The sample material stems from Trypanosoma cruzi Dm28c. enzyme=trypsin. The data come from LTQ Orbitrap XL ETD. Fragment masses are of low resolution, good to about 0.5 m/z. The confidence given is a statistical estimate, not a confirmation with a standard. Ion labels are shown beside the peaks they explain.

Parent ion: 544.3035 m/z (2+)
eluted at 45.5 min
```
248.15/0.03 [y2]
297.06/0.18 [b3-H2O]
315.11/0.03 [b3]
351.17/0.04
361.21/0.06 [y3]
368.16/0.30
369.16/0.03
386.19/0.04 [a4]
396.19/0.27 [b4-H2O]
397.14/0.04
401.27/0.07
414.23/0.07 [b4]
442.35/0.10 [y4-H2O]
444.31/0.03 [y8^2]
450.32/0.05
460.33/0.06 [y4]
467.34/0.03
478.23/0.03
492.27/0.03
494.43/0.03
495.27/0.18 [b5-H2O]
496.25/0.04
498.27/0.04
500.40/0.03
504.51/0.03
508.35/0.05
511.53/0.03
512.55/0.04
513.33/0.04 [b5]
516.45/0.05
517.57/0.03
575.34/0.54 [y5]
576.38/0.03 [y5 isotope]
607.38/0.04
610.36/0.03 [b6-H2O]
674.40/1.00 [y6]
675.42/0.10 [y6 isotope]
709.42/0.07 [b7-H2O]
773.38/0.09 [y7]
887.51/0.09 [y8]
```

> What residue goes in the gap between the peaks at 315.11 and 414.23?
For a gap of 99.12, the match is valine (V), with residue mass 99.07.

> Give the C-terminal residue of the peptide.
Lysine, symbol K.

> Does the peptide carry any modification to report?
No modification to report.

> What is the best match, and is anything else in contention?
{"EANVVDVITK": "very high"}

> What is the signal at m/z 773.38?
Ion: y7. m/z: 773.38. Corresponds to the last 7 residues (VVDVITK), charge 1+.

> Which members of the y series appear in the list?
y2, y3, y4, y5, y6, y7 and y8.

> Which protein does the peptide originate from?
Uncharacterized protein (TCDM_05355, V5BJ36), residues 86 to 95.

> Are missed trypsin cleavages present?
None present.